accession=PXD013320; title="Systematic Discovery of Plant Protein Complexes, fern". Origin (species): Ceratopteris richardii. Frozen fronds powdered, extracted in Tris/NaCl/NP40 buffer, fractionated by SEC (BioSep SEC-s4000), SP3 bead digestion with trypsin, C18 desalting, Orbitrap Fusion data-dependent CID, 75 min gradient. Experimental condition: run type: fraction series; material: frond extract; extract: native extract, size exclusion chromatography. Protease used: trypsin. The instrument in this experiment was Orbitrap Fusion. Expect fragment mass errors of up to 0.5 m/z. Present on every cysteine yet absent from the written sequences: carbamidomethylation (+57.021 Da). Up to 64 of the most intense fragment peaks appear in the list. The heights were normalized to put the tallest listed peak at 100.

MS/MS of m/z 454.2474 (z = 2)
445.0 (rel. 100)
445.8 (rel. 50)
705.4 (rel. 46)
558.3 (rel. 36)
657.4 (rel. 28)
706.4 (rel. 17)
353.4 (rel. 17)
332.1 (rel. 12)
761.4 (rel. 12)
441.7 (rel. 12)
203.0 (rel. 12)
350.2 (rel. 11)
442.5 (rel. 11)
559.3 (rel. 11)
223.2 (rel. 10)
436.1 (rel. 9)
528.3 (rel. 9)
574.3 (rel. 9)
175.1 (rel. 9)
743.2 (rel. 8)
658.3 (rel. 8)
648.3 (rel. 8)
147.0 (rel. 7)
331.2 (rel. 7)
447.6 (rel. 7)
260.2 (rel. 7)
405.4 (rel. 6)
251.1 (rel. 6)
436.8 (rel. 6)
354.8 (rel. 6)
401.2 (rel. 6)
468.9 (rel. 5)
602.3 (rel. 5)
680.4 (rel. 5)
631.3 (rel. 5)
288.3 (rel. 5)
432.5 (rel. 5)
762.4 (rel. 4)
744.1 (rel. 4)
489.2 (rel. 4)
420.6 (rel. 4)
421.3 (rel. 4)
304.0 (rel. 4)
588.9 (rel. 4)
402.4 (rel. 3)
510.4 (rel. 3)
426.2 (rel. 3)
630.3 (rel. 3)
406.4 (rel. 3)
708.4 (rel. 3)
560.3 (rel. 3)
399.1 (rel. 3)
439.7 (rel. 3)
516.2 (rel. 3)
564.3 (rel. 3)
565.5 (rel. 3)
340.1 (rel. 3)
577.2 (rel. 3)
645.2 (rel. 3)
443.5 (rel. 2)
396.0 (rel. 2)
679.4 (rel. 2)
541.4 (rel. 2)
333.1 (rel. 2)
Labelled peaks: 147.0 [y1 +K]; 260.2 [y2 +L]; 331.2 [y3 +A]; 558.3 [y5 +VQ]; 705.4 [y6 +F]; 353.4 [y6^2+]; 203.0 [b2 +DS]; 350.2 [b3 +F]; 577.2 [b5 +VQ]; 648.3 [b6 +A]; 761.4 [b7 +L]; 332.1 [b3-H2O]; 630.3 [b6-H2O]; 631.3 [b6-NH3]; 175.1 [a2]; 445.0 [p-H2O^2+]; 559.3 [y5 isotope]; 706.4 [y6 isotope]; 762.4 [b7 isotope]
Candidates:
- DSFVQALK [high, 98%]
Modified residues: none; Error: -0.9 ppm; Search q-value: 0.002; Protein match: Inositol-1-monophosphatase (KP509_30G067000, A0A8T2R542); Position in protein: 254-261; Protein's organism: Ceratopteris richardii; Residues the ladder does not order: D1-S2, V4-Q5